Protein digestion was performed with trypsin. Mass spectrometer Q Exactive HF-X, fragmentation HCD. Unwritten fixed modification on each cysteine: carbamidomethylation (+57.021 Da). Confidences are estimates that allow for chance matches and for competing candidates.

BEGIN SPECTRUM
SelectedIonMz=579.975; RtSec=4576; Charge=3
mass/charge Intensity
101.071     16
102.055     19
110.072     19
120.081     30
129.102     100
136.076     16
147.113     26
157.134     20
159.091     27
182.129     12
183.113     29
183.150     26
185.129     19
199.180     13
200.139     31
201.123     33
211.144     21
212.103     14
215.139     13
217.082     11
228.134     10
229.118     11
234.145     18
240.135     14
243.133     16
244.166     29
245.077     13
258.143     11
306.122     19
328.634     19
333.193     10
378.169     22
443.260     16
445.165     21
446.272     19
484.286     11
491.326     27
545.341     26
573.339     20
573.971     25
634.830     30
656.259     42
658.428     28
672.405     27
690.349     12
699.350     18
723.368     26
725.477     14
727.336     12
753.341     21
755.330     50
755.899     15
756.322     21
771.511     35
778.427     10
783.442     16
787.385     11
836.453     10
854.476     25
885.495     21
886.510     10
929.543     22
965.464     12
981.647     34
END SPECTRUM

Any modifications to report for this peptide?
The answer is no.

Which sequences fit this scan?
QVLEGEDIAYKFTPK
Probability correct: 99%

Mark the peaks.
101.07,a1+
102.06,Imm-E
120.08,Imm-F
129.10,y1-H2O+
136.08,Imm-Y
147.11,y1+
200.14,a2+
228.13,b2+
244.17,y2+
484.29,y8++
573.97,p-H2O+++
634.83,y11++
690.35,y12-H2O++
699.35,y12++
753.34,b7-H2O+
755.90,y13++
783.44,y6+
854.48,y7+

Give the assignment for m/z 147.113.
The signal at m/z 147.113 is annotated y1+: the last residue (K), charge 1+.

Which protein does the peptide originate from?
Lamin-B2 (Lmnb2, P21619), residues 482 to 496.

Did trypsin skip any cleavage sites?
1 left uncut: after K11.

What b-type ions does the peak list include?
b2.